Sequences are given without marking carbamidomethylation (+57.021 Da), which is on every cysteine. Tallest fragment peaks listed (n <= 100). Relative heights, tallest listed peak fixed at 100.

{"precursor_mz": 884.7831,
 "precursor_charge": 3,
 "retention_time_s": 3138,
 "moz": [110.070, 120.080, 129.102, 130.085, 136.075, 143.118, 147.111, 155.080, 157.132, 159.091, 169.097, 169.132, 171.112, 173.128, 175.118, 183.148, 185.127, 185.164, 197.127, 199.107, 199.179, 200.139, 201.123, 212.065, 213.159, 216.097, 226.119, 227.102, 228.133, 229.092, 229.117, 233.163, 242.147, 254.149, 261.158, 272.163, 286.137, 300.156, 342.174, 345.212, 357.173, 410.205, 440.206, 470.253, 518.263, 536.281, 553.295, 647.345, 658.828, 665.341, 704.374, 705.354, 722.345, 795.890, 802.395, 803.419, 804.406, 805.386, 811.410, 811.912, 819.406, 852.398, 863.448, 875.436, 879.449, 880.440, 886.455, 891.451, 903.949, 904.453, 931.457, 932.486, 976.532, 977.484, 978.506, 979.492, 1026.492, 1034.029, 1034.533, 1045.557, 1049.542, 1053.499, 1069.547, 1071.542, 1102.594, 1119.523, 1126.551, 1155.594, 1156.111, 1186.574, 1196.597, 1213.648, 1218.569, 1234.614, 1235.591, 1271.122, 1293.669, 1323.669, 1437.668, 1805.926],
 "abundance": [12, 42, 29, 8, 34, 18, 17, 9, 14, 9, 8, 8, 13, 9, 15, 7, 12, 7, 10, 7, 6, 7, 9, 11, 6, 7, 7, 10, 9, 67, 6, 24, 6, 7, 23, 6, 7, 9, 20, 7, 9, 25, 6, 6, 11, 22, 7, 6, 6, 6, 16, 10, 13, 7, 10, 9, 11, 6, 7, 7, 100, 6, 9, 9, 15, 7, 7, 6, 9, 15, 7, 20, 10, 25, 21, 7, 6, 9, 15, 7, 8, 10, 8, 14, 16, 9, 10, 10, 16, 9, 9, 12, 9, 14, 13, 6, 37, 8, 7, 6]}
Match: IASENAIFGQPETGLGIIPGFGGTQR with a sodium ion in place of a proton (+21.982 Da); the site is not settled [very likely, 90%]
Measured neutral mass: 2651.327 Da
Assignments: y1 at 175.12, y5 at 518.26, y6 at 665.34, y7 at 722.35, y8 at 819.41, y8^2+ at 410.21, y9 at 932.49, y10 at 1045.56, y11 at 1102.59, y16^2+ at 811.41, y17^2+ at 875.44, y18^2+ at 903.95, y19^2+ at 977.48, y20^2+ at 1034.03, y21^2+ at 1069.55, y22^2+ at 1126.55, y24^2+ at 1234.61, b2 at 185.13, b3 at 272.16, b14 at 1437.67, y8-NH3 at 802.40, b3-H2O at 254.15, a2 at 157.13, int(GGT) at 216.10, int(GLG) at 228.13, imm F at 120.08, y16^2+ 13C at 811.91, y18^2+ 13C at 904.45, y20^2+ 13C at 1034.53

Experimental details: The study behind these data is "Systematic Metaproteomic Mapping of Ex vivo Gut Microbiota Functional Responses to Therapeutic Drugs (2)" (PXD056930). The proteins underwent trypsin digestion. Acquisition details: instrument Orbitrap Exploris 480, fragmentation HCD.